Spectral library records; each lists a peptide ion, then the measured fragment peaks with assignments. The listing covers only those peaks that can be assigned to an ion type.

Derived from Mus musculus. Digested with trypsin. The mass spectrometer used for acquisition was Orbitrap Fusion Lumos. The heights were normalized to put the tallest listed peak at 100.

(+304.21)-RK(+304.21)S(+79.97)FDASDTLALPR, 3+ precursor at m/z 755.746
[943.520, 100] = y9
[670.425, 91] = y6
[1224.734, 43] = b5-H3PO4
[1782.996, 40] = b11-H3PO4
[255.145, 38] = y2-NH3
[1497.827, 38] = b8-H3PO4
[962.639, 37] = b3-H3PO4
[272.171, 33] = y2
[175.119, 28] = y1
[305.214, 24] = tag ion
[1711.963, 21] = b10-H3PO4
[1205.615, 21] = y11
[896.465, 17] = b10-H2O++
[1274.634, 16] = y12-H3PO4
[1058.547, 15] = y10
[1322.709, 13] = b5
[1896.082, 12] = b12-H3PO4
[385.255, 11] = y3
[925.510, 10] = y9-H2O
[461.315, 10] = b1
[1880.969, 9] = b11
[456.292, 8] = y4
[555.357, 8] = b4-H3PO4++
[872.481, 7] = y8
[569.378, 6] = y5
[785.457, 6] = y7
Probability: 0.99

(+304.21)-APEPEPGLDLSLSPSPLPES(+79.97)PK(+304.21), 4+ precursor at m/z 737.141
[828.442, 100] = b5
[548.373, 71] = y2
[843.488, 63] = y5-H3PO4
[941.466, 63] = y5
[602.346, 62] = b3
[376.251, 54] = b1
[617.394, 48] = y3-H3PO4
[383.192, 43] = internal PGLD
[451.320, 40] = y1
[305.214, 23] = tag ion
[308.197, 15] = internal PLP
[800.447, 10] = a5
[394.101, 10] = internal PES(+79.97)
[268.165, 8] = internal PGL
[1335.688, 7] = y9
[395.229, 7] = internal PSPL
[348.257, 7] = a1
[496.277, 6] = internal PGLDL
[746.435, 6] = y4-H3PO4
[982.516, 5] = b7
[527.317, 5] = y7-H3PO4++
[264.134, 5] = internal PSP-H2O
[1210.625, 5] = b9
[715.373, 5] = y3
[574.352, 5] = a3
[282.144, 4] = internal PSP
[576.305, 4] = y7++
[381.175, 4] = internal PEPG
Probability: 0.99